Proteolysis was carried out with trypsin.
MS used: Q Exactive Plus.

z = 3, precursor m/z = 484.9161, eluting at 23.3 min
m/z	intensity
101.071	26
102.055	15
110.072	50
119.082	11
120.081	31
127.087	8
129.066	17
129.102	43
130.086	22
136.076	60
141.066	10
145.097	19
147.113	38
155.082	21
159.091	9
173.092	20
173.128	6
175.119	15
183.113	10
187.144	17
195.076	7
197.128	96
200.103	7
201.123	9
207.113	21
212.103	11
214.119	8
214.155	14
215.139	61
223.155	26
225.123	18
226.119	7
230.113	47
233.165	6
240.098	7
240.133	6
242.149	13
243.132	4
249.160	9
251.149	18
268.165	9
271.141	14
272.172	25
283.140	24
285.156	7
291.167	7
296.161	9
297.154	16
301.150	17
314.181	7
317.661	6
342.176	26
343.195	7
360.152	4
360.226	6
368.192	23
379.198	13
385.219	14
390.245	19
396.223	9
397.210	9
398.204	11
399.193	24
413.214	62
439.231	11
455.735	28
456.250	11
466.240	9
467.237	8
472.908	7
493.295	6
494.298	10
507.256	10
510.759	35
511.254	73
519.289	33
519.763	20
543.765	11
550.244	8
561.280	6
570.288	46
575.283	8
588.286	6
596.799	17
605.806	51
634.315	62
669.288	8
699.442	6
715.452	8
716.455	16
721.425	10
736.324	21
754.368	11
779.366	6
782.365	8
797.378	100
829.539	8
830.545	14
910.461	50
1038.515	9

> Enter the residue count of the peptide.
Length: 12 residues.

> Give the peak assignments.
mz,ion
147.113,y1
390.245,y3
519.289,y4
634.315,y5
317.661,y5++
797.378,y6
399.193,y6++
910.461,y7
455.735,y7++
1038.515,y8
519.763,y8++
570.288,y9++
605.806,y10++
243.132,b2
129.102,y1-H2O
130.086,y1-NH3
779.366,y6-H2O
510.759,y8-H2O++
511.254,y8-NH3++
561.280,y9-H2O++
596.799,y10-H2O++
225.123,b2-H2O
296.161,b3-H2O
397.210,b4-H2O
102.055,a1
215.139,a2
145.097,internal-AT-CO
155.082,internal-AT-H2O
173.092,internal-AT
212.103,internal-TQ-H2O
214.155,internal-QI-CO
230.113,internal-TQ
242.149,internal-QI
283.140,internal-ATQ-H2O
301.150,internal-ATQ
343.195,internal-TQI
101.071,Q immonium
136.076,Y immonium

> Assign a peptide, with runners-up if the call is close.
  ELATQIYDESRK - 99%